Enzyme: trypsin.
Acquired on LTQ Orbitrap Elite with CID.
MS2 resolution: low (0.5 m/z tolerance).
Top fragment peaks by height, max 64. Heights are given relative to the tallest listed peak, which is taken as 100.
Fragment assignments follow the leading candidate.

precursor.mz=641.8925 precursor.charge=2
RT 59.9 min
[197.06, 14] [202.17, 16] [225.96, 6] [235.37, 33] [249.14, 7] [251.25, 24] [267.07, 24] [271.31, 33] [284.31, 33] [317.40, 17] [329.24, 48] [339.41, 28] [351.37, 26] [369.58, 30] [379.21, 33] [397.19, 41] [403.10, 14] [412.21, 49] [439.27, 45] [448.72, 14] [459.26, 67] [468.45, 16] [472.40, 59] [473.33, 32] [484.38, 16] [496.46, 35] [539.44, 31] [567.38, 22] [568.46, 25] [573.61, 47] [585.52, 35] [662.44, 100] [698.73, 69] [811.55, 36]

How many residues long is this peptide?
12 residues.

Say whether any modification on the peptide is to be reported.
No.

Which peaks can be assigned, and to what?
698.73: y_6, 472.40: y_4, 397.19: b_4, 811.55: b_8, 585.52: y_5 or b_6, 284.31: b_3, 369.58: a_4, 568.46: y_5-NH3, 567.38: b_6-H2O or y_5-H2O, 484.38: b_5

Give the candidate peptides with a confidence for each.
  SPVLSTLLPSLR | firm

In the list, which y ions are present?
y4 and y6.